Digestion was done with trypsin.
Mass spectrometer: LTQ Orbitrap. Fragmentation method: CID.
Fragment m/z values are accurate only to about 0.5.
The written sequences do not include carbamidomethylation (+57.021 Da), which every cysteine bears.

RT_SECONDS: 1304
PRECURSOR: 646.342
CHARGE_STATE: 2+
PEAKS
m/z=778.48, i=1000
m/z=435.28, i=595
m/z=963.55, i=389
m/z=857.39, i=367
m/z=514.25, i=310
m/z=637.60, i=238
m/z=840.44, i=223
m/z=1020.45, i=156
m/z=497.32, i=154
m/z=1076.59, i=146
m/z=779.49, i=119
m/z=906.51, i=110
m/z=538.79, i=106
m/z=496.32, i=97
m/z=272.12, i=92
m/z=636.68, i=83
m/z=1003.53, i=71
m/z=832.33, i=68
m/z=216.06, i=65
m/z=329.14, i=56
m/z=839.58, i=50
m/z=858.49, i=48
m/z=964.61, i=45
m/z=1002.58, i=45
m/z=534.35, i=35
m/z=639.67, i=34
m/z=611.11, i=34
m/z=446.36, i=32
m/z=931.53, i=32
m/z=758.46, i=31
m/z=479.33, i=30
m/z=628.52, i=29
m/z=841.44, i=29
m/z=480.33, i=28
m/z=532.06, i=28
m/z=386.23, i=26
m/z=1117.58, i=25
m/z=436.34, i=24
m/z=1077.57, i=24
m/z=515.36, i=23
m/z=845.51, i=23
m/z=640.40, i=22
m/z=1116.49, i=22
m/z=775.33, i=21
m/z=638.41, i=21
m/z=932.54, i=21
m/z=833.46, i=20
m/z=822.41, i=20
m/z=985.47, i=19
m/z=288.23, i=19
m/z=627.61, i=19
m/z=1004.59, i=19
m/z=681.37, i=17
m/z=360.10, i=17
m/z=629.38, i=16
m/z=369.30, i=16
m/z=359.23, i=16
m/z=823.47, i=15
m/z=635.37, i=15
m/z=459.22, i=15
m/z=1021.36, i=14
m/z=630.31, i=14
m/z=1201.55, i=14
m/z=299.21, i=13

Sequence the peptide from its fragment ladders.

The precursor ion (m/z 646.342, charge 2+) has a neutral mass of 1290.669 Da.

y series, C-terminal end first, starting from the mass of water plus a proton (19.018):
y2 272.12: +253.10 = a mass that would fit P + R
y3 435.28: +163.16 = Y
y4 534.35: +99.07 = V
y6 778.48: +244.13 = a mass that would fit D + E, or F + P, or L/I + M, or M(+15.99) + P
y7 906.51: +128.03 = K/Q
y8 963.55: +57.04 = G
y9 1076.59: +113.04 = L/I
Mass difference, last y ion to MH+: 215.09 = a mass that would fit K/Q + S, or N + T

b series, read from the N-terminus, starting from a proton (1.007):
b2 216.06: +215.05 = a mass that would fit K/Q + S, or N + T
b3 329.14: +113.08 = L/I
b4 386.23: +57.09 = G
b5 514.25: +128.02 = K/Q
b7 758.46: +244.21 = a mass that would fit D + E, or F + P, or L/I + M, or M(+15.99) + P
b8 857.39: +98.93 = V
b9 1020.45: +163.06 = Y
b10 1117.58: +97.13 = P
Whole peptide (MH+, less water) minus the last b ion: 156.09 = R

Reading, N- to C-terminus: (215.05 Da)LG(K/Q)(244.21 Da)VYPR (unresolved stretches are given as masses). I and L are not distinguished.

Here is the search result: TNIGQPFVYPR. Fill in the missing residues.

Gap 215.05 -> TN (215.091)
Gap 244.21 -> PF (244.121)
Peptide mass: 1290.672 Da (calculated).

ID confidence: 99%
Fragment assignments: b2 = 216.06, y2 = 272.12, b3 = 329.14, b4 = 386.23, y3 = 435.28, y3 isotope = 436.34, b5-H2O = 496.32, b5-NH3 = 497.32, b5 = 514.25, b5 isotope = 515.36, y4 = 534.35, y9 2+ = 538.79, parent-H2O 2+ = 637.60, b7 = 758.46, y6 = 778.48, y6 isotope = 779.49, b8-H2O = 839.58, b8-NH3 = 840.44, b8-NH3 isotope = 841.44, b8 = 857.39, b8 isotope = 858.49, y7 = 906.51, y8 = 963.55, y8 isotope = 964.61, b9-H2O = 1002.58, b9-NH3 = 1003.53, b9-NH3 isotope = 1004.59, b9 = 1020.45, b9 isotope = 1021.36, y9 = 1076.59, y9 isotope = 1077.57, b10 = 1117.58